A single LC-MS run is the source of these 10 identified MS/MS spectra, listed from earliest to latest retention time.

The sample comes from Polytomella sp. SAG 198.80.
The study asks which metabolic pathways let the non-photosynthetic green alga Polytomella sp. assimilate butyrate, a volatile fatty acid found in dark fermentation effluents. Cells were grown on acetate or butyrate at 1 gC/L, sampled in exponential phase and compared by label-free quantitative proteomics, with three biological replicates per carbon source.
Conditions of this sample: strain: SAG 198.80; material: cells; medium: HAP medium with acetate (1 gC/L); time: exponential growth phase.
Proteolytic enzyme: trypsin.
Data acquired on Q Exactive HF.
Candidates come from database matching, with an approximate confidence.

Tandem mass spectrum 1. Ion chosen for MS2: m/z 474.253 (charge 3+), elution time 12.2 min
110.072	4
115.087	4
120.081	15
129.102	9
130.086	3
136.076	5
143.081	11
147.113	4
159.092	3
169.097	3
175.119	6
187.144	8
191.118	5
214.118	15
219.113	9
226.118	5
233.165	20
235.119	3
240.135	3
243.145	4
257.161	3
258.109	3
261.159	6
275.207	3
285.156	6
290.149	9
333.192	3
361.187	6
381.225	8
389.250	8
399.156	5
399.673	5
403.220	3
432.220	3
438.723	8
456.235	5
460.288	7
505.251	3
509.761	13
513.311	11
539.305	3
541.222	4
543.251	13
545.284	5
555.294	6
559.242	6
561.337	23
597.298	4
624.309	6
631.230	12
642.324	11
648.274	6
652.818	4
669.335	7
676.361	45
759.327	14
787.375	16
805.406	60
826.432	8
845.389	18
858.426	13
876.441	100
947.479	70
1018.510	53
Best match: IFAAAAAEDTANKK 0.99
Intensity explained: 70%; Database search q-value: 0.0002
Peaks accounted for:
* 115.087 = internal-AA-CO
* 120.081 = immonium F
* 129.102 = y1-H2O
* 130.086 = y1-NH3
* 143.081 = internal-AA
* 147.113 = y1
* 191.118 = internal-FA-CO
* 214.118 = internal-AAA
* 219.113 = internal-FA
* 233.165 = a2
* 243.145 = internal-NK
* 261.159 = b2
* 275.207 = y2
* 285.156 = internal-AAAA
* 290.149 = internal-FAA
* 361.187 = internal-FAAA
* 389.250 = y3
* 438.723 = y8++
* 460.288 = y4
* 509.761 = y10++
* 545.284 = y11++
* 561.337 = y5
* 676.361 = y6
* 805.406 = y7
* 858.426 = y8-H2O
* 876.441 = y8
* 947.479 = y9
* 1018.510 = y10

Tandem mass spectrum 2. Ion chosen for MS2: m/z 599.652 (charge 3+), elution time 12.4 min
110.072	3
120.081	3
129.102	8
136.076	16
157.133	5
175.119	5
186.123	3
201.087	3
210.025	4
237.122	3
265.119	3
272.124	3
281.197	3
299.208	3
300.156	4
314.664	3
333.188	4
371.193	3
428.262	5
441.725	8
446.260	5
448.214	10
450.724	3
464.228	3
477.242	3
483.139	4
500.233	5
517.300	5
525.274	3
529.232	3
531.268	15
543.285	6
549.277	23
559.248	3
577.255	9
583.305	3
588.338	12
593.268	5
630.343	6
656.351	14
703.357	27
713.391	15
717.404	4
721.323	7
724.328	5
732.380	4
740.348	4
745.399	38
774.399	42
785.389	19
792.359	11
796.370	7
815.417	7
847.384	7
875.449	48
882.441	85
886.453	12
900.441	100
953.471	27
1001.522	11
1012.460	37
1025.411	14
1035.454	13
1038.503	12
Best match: HVAPGSPVVAPENNPGVR 0.90
Intensity explained: 32%; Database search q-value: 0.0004
Peaks accounted for:
* 110.072 = immonium H
* 175.119 = y1
* 314.664 = b7-H2O++
* 428.262 = y4
* 441.725 = y8++
* 477.242 = y9++
* 525.274 = y5-NH3
* 531.268 = b6-H2O
* 549.277 = b6
* 656.351 = y6
* 717.404 = a8
* 745.399 = b8
* 785.389 = y7
* 882.441 = y8
* 953.471 = y9

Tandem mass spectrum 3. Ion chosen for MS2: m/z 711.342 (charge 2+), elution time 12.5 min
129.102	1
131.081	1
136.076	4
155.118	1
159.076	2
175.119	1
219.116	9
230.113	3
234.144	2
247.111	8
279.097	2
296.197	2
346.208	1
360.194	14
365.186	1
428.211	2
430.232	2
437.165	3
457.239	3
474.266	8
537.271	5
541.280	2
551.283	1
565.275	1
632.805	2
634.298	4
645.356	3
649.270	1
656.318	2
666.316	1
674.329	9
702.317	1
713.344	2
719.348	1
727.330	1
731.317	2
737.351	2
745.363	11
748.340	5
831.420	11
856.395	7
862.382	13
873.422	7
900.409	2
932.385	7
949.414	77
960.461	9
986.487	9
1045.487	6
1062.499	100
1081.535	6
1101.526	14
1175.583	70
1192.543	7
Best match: M[Oxidation]VIISNNC[Carbamidomethyl]PTTR 0.99
Intensity explained: 70%; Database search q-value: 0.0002
Peaks accounted for:
* 175.119 = y1
* 219.116 = a2
* 247.111 = b2
* 296.197 = b3-CH4SO
* 360.194 = b3
* 457.239 = y4-NH3
* 474.266 = y4
* 634.298 = y5
* 731.317 = y6-NH3
* 748.340 = y6
* 862.382 = y7
* 932.385 = y8-NH3
* 949.414 = y8
* 1045.487 = b9
* 1062.499 = y9
* 1175.583 = y10

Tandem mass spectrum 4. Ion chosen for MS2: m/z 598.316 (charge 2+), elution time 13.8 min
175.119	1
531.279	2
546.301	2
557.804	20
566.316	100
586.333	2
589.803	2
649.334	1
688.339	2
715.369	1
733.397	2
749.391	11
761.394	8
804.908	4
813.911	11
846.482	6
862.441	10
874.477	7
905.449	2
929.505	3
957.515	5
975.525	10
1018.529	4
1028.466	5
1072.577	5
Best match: RIFEGSALM[Oxidation]R 0.90
Intensity explained: 69%; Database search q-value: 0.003
Peaks accounted for:
* 175.119 = y1
* 546.301 = b4
* 566.316 = precursor-CH4SO++
* 586.333 = y6-CH4SO
* 589.803 = precursor-NH3++
* 715.369 = y7-CH4SO
* 733.397 = a7
* 761.394 = b7
* 846.482 = a8
* 862.441 = y8-CH4SO
* 874.477 = b8
* 957.515 = b9-CH4SO
* 975.525 = y9-CH4SO

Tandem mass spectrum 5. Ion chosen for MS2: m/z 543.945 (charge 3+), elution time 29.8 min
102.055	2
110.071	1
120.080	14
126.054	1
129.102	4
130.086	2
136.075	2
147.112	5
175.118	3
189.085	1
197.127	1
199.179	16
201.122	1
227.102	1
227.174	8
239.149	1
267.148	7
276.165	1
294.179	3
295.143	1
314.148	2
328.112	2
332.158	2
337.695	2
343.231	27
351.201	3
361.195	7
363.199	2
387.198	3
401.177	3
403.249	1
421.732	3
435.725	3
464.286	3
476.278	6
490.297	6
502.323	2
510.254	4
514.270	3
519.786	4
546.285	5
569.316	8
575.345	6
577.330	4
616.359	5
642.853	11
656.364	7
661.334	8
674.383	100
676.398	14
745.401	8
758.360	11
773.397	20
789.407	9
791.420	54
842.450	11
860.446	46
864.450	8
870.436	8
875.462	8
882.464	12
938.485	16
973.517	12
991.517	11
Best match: ESEFVRPGYTLGFK 0.90
Intensity explained: 15%; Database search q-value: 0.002
Peaks accounted for:
* 102.055 = a1
* 120.080 = immonium F
* 129.102 = y1-H2O
* 130.086 = y1-NH3
* 136.075 = immonium Y
* 147.112 = y1
* 189.085 = a2
* 294.179 = y2
* 328.112 = b3-H2O
* 351.201 = y3
* 464.286 = y4
* 519.786 = y9++
* 569.316 = y10++
* 642.853 = y11++
* 864.450 = y8-H2O
* 882.464 = y8

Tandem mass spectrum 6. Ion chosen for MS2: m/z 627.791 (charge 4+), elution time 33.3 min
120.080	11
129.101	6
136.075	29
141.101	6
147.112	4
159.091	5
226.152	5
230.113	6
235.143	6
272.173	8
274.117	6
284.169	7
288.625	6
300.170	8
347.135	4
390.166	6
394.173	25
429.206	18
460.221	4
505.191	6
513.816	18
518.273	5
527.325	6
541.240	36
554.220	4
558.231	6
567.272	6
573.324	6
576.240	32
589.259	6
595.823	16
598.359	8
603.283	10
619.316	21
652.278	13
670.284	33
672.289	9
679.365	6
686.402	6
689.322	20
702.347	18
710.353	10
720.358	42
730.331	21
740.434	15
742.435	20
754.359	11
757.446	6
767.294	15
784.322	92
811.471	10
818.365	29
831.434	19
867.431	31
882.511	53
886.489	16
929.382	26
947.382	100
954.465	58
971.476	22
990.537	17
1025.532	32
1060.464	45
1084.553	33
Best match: LWTC[Carbamidomethyl]TPKPEDYYSFTTYAHK 0.90
Intensity explained: 27%; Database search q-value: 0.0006
Peaks accounted for:
* 120.080 = immonium F
* 129.101 = y1-H2O
* 136.075 = immonium Y
* 147.112 = y1
* 159.091 = immonium W
* 272.173 = a2
* 284.169 = y2
* 300.170 = b2
* 505.191 = internal-PEDY
* 518.273 = y4
* 541.240 = y13+++
* 567.272 = internal-PKPED
* 619.316 = y5
* 702.347 = y6-H2O
* 720.358 = y6
* 730.331 = internal-PKPEDY
* 867.431 = y7
* 954.465 = y8

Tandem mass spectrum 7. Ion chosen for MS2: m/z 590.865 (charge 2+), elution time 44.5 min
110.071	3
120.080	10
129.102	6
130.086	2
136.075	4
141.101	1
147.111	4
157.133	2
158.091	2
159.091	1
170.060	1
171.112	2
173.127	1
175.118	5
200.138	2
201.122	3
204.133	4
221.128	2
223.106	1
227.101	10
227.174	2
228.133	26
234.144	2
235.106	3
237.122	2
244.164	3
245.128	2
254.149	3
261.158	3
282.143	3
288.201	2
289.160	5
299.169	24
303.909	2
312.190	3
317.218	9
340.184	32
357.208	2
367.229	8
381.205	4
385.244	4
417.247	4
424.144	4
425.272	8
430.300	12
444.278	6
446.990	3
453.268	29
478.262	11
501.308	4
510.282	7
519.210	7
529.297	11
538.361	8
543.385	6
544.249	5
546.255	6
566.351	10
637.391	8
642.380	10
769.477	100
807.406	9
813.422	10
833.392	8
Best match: LNALPEIILGK 0.99
Intensity explained: 55%; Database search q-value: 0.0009
Peaks accounted for:
* 129.102 = y1-H2O
* 130.086 = y1-NH3
* 147.111 = y1
* 200.138 = a2
* 204.133 = y2
* 228.133 = b2
* 282.143 = b3-NH3
* 299.169 = b3
* 317.218 = y3
* 340.184 = internal-LPE
* 385.244 = y7++
* 430.300 = y4
* 453.268 = internal-LPEI
* 543.385 = y5
* 566.351 = internal-PEIIL
* 769.477 = y7

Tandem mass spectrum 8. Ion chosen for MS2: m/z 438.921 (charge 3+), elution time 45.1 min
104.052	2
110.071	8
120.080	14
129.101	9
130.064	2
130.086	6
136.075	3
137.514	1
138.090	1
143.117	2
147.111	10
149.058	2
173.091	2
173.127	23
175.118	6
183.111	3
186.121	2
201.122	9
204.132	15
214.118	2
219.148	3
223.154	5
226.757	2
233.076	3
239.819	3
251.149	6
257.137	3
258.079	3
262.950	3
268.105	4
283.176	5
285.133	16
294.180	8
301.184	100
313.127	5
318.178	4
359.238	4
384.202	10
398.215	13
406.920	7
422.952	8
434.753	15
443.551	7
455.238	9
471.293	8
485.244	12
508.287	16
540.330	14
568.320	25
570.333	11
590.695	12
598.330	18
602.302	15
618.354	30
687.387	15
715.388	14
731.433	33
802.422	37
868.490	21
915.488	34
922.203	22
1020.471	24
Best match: VTVFHLFGLPGK 0.99
Intensity explained: 56%; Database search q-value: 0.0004
Peaks accounted for:
* 110.071 = immonium H
* 120.080 = immonium F
* 129.101 = y1-H2O
* 130.086 = y1-NH3
* 147.111 = y1
* 173.127 = a2
* 183.111 = b2-H2O
* 186.121 = y2-H2O
* 201.122 = b2
* 204.132 = y2
* 223.154 = internal-HL-CO
* 251.149 = internal-HL
* 257.137 = internal-FH-CO
* 283.176 = y3-H2O
* 285.133 = internal-FH
* 301.184 = y3
* 318.178 = internal-LFG
* 384.202 = internal-VFH
* 398.215 = internal-FHL
* 434.753 = y8++
* 455.238 = internal-HLFG
* 471.293 = y5
* 485.244 = internal-TVFH
* 508.287 = y9++
* 618.354 = y6
* 731.433 = y7
* 868.490 = y8

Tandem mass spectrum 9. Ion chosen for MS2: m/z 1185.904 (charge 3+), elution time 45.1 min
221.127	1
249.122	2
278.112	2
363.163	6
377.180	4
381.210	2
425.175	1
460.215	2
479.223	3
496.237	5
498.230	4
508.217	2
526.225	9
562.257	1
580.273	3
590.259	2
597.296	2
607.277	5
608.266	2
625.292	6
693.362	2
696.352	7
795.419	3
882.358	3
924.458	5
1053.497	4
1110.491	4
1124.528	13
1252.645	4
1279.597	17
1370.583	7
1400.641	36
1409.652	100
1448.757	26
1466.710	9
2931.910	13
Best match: TFNYVIPYGGSSSYTINNEPVKAEEVTVDFSK 0.90
Intensity explained: 85%; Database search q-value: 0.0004
Peaks accounted for:
* 221.127 = a2
* 249.122 = b2
* 278.112 = internal-NY
* 363.163 = b3
* 377.180 = internal-NYV
* 381.210 = y3
* 425.175 = internal-FNY
* 496.237 = y4
* 498.230 = a4
* 508.217 = b4-H2O
* 526.225 = b4
* 597.296 = a5
* 607.277 = b5-H2O
* 608.266 = b5-NH3
* 625.292 = b5
* 696.352 = y6
* 795.419 = y7
* 924.458 = y8
* 1053.497 = y9
* 1124.528 = y10
* 1252.645 = y11
* 1279.597 = y24++
* 1400.641 = y26-H2O++
* 1409.652 = y26++
* 1448.757 = y13

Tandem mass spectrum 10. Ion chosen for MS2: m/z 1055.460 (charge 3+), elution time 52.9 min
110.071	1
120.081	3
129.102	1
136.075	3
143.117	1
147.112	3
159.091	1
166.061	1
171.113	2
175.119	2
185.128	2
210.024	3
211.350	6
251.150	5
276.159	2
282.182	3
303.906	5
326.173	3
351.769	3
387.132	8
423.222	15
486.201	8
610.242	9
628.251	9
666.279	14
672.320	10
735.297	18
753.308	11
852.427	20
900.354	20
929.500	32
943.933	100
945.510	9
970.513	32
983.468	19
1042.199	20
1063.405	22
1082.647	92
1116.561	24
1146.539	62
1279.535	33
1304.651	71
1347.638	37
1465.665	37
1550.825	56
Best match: IHADNDSM[Oxidation]YNTPPC[Carbamidomethyl]WSIYMC[Carbamidomethyl]GLVFEK 0.90
Intensity explained: 39%; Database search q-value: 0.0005
Peaks accounted for:
* 110.071 = immonium H
* 120.081 = immonium F
* 129.102 = y1-H2O
* 136.075 = immonium Y
* 147.112 = y1
* 159.091 = immonium W
* 251.150 = b2
* 276.159 = y2
* 423.222 = y3
* 628.251 = internal-PPC[Carbamidomethyl]WS
* 666.279 = b6
* 735.297 = b7-H2O
* 753.308 = b7
* 852.427 = y7
* 900.354 = b8
* 943.933 = y15++
* 983.468 = y8
* 1063.405 = b9
* 1146.539 = y9